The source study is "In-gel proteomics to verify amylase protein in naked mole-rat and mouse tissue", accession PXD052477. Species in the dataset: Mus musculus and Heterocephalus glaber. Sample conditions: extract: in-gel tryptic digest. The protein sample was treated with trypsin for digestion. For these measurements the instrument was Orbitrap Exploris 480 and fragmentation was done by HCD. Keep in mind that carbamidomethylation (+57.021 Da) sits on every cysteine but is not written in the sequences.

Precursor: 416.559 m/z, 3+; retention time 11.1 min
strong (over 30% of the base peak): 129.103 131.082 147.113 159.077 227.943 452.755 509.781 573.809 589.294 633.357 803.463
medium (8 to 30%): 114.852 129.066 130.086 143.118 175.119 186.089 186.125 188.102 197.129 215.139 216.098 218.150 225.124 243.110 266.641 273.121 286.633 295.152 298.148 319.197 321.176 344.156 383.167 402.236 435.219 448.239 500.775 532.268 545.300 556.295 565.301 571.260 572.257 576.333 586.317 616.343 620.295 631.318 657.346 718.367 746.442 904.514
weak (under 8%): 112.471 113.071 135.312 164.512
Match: TGANTGIGKETAK 99%
PTMs: none
Share of listed intensity explained: 60%
Backbone bonds with an ion: 12 of 12
Fragment assignments: 633.357 = y6+; 803.463 = y8+; 573.809 = y12++; 159.077 = b2+; 509.781 = y10++; 452.755 = y9++; 131.082 = a2+; 129.103 = y1-H2O+; 147.113 = y1+; 904.514 = y9+; 565.301 = y12-NH3++; 545.300 = y11++; 746.442 = y7+; 500.775 = y10-H2O++; 216.098 = int. NT; 319.197 = y3+; 448.239 = y4+; 130.086 = y1-NH3+; 186.089 = int. AN; 186.125 = int. GK; 576.333 = y5+; 129.066 = int. GA; 188.102 = int. NT-CO; 243.110 = int. GAN; 218.150 = y2+; 273.121 = int. NTG; 402.236 = y8++; 344.156 = b4+